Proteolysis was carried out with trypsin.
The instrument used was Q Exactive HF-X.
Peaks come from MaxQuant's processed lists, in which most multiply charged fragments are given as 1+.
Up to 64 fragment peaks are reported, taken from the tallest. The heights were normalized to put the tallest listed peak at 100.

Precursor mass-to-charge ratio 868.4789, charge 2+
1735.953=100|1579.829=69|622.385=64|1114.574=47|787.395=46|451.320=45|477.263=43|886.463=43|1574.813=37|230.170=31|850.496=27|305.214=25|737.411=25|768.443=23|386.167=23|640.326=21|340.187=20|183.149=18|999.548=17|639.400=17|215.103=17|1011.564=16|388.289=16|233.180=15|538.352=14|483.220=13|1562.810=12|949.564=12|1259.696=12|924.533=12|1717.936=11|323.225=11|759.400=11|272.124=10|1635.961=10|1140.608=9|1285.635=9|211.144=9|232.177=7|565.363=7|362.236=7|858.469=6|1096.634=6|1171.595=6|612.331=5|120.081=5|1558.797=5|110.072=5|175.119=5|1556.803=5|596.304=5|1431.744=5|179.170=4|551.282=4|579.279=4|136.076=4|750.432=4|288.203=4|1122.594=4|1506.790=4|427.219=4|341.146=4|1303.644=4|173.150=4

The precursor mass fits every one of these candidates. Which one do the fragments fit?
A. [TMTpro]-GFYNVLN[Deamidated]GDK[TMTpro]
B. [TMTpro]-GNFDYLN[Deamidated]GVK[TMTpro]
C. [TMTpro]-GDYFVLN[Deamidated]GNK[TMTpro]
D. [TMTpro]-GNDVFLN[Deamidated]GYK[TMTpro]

[TMTpro]-GDYFVLN[Deamidated]GNK[TMTpro] (C). The matched b and y ions number 3 for A, 3 for B, 17 for C and 4 for D.

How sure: very strong
Peak identities:
1735.953: precursor+
622.385: y3+
1114.574: b7+
787.395: b4+
451.320: y1+
477.263: b2+
886.463: b5+
850.496: y5+
305.214: whole tag
737.411: y4+
640.326: b3+
999.548: b6+
949.564: y6+
1259.696: y8+
759.400: a4+
1285.635: b9+
565.363: y2+
362.236: b1+
858.469: a5+
1096.634: y7+
1171.595: b8+
612.331: a3+
120.081: immonium F
136.076: immonium Y